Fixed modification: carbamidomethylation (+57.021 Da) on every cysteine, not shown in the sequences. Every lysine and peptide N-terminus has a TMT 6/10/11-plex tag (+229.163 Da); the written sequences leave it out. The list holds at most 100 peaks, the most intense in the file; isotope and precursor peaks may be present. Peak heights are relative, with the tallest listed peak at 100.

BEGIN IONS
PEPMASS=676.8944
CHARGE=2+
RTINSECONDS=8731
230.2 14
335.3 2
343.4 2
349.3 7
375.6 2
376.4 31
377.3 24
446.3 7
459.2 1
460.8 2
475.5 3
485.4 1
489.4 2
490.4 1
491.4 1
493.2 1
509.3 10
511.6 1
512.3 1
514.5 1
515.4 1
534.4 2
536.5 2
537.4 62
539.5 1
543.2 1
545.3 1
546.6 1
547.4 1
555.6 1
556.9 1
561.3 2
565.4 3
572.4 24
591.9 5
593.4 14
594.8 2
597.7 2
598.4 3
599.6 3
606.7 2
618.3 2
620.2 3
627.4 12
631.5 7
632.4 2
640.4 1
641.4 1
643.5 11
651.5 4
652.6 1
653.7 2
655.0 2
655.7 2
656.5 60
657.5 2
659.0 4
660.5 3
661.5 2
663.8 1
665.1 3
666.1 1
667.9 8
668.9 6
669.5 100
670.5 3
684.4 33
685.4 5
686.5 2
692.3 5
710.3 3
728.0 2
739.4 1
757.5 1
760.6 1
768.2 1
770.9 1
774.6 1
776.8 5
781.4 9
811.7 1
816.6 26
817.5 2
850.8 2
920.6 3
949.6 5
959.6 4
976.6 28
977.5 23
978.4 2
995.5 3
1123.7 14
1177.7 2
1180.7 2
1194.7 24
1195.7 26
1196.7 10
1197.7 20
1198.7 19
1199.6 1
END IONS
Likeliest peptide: FCFPPVK
Confidence in the match: 0.99
Alternatives: nothing close
Mass error: +1.1 ppm
Intensity explained: 56%
Cleavages seen: 6 of 6
Organism: Homo sapiens
Neutral mass: 1351.774 Da
Peaks accounted for:
| m/z | ion |
|---|---|
| 335.3 | y4^2 |
| 349.3 | a1 |
| 376.4 | y1 |
| 377.3 | b1 |
| 475.5 | y2 |
| 509.3 | a2 |
| 537.4 | b2 |
| 572.4 | y3 |
| 651.5 | y4-H2O |
| 652.6 | y4-H2O+i |
| 656.5 | a3 |
| 669.5 | y4 |
| 670.5 | y4+i |
| 684.4 | b3 |
| 685.4 | b3+i |
| 781.4 | b4 |
| 816.6 | y5 |
| 817.5 | y5+i |
| 949.6 | a6 |
| 976.6 | y6 |

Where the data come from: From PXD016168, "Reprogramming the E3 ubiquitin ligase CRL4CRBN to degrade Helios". organism=Homo sapiens. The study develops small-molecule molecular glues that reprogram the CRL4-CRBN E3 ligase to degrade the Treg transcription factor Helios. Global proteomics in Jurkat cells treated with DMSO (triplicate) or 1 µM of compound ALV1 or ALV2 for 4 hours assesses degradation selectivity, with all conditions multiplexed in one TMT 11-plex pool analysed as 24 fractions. Sample details: run type: fraction series; strain: Jurkat; material: cells; health: T-cell acute lymphoblastic leukemia cell line; time: 4 hours; tmt channels: vehicle (DMSO) x3, ALV1 1 µM, ALV2 1 µM; fraction: 16. Proteins were proteolysed with trypsin. Setup: Orbitrap Fusion Lumos, CID. Low-resolution MS/MS; allow 0.5 m/z on fragment masses.